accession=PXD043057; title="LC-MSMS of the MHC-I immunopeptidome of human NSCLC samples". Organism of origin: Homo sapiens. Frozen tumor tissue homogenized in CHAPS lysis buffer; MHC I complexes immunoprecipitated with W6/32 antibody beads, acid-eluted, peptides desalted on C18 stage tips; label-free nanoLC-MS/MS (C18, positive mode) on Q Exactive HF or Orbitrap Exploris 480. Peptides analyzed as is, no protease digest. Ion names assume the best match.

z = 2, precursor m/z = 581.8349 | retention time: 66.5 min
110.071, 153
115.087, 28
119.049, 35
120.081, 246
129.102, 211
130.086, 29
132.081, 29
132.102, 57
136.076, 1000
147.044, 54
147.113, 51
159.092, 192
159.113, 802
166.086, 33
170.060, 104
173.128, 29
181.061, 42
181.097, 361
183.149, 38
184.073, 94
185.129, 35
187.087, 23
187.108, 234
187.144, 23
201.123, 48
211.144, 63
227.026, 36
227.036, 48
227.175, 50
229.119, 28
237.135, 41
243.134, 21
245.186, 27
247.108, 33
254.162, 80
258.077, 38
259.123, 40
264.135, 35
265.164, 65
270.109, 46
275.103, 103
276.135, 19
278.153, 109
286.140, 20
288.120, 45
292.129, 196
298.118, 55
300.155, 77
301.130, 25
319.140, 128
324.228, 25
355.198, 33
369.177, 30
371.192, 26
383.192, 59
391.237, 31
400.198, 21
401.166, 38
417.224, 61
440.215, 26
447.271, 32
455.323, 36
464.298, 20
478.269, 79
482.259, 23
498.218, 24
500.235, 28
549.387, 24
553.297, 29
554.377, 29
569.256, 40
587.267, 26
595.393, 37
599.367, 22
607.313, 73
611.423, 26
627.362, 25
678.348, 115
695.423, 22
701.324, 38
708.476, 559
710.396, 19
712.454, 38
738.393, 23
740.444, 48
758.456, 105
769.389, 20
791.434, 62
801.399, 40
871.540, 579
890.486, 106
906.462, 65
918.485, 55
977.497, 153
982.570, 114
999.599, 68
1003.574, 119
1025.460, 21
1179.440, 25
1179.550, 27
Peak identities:
136.08  Imm-Y
871.54  y7
708.48  y6
292.13  b2
982.57  y8-NH3
890.49  a7
275.10  b2-NH3
999.60  y8
417.22  internal YPR
132.10  y1
918.49  b7
227.18  y2-H2O
455.32  y4
264.14  a2
245.19  y2
611.42  y5
324.23  internal PLL
464.30  internal PRPL
Match: YQYPRPLLI
How sure: very high
Close rivals: -
Elemental formula: C57H87N13O13
Monoisotopic mass: 1161.6546 Da
Error: +0.5 ppm
Cleavages seen: 7 of 8
From protein: Protein orai-2 (ORAI2, Q96SN7)
Position in protein: 87-95
Organism: Homo sapiens
Measured neutral mass: 1161.655 Da
Order taken from the database: P6-L7
Probably co-isolated: SVADLAESIMK (2+, m/z 582.30): y1 147.11, b2 187.11, y2 278.15, y3 391.24, y4 478.27, y5 607.31, y6 678.35, y7 791.43, y8 906.46, y9 977.50